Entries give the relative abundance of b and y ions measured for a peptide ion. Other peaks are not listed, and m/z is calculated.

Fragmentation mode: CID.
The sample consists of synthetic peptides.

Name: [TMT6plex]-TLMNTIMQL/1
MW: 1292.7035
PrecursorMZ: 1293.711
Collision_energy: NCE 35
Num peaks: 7
444.302 6 b2
575.342 9 b3
689.385 18 b4
790.433 38 b5
903.517 65 b6
1034.558 56 b7
1162.616 100 b8

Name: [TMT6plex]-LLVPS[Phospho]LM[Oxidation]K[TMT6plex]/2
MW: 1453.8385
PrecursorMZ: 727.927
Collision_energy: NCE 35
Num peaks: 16
343.254 12 b1
376.276 10 y1
450.727 2 y5^2
456.338 25 b2
523.311 4 y2
555.407 100 b3
556.803 39 y7^2
636.395 14 y3
652.460 3 b4
803.394 31 y4
819.458 1 b5
900.446 31 y5
932.542 1 b6
999.515 3 y6
1079.577 3 b7
1112.599 3 y7

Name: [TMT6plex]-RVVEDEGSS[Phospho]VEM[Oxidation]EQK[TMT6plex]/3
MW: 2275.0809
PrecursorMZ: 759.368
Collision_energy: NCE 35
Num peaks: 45
243.174 1 b2^2
292.708 2 b3^2
317.192 1 y3^2
357.229 15 b4^2
376.276 49 y1
386.271 8 b1
390.710 3 y4^2
414.742 100 b5^2
455.231 5 y5^2
479.264 32 b6^2
485.340 5 b2
504.334 33 y2
507.775 9 b7^2
551.291 19 b8^2
584.408 11 b3
588.264 12 y7^2
631.781 5 y8^2
633.377 31 y3
634.790 13 b9^2
660.291 11 y9^2
684.324 19 b10^2
713.451 15 b4
724.812 39 y10^2
748.845 20 b11^2
780.412 21 y4
782.326 8 y11^2
822.363 11 b12^2
828.478 21 b5
846.847 8 y12^2
886.884 27 b13^2
896.381 8 y13^2
909.455 30 y5
945.916 6 y14^2
950.914 12 b14^2
957.520 6 b6
1008.523 16 y6
1014.542 8 b7
1101.574 4 b8
1175.522 3 y7
1268.572 1 b9
1319.575 6 y9
1367.641 1 b10
1448.618 4 y10
1496.683 2 b11
1563.645 2 y11

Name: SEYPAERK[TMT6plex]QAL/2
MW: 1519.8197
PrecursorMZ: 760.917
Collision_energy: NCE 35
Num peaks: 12
422.782 7 y5^2
571.348 15 y8^2
595.822 2 b8^2
652.880 100 y9^2
659.851 11 b9^2
677.278 1 b6
688.456 4 y4
695.370 14 b10^2
717.401 4 y10^2
833.379 1 b7
844.557 2 y5
1141.689 4 y8

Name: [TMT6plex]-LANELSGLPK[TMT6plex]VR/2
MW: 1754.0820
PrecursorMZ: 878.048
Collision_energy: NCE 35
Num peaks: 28
274.187 2 y2
343.254 38 b1
414.291 28 b2
493.321 1 y7^2
528.334 28 b3
549.863 5 y8^2
614.385 4 y9^2
631.445 4 y3
657.377 89 b4
671.406 5 y10^2
706.925 14 y11^2
728.498 100 y4
741.458 23 b10^2
770.461 56 b5
790.992 35 b11^2
841.582 16 y5
857.493 40 b6
898.604 49 y6
914.514 36 b7
985.636 91 y7
1027.599 67 b8
1098.720 81 y8
1124.651 3 b9
1227.762 24 y9
1341.805 40 y10
1412.842 64 y11
1481.909 7 b10
1580.978 23 b11

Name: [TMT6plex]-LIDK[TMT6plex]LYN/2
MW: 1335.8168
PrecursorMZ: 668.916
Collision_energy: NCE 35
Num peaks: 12
343.254 27 b1
441.250 2 y5^2
456.338 14 b2
464.815 22 b4^2
497.792 1 y6^2
521.357 5 b5^2
571.365 100 b3
602.889 99 b6^2
766.466 87 y4
881.493 27 y5
928.623 2 b4
994.577 33 y6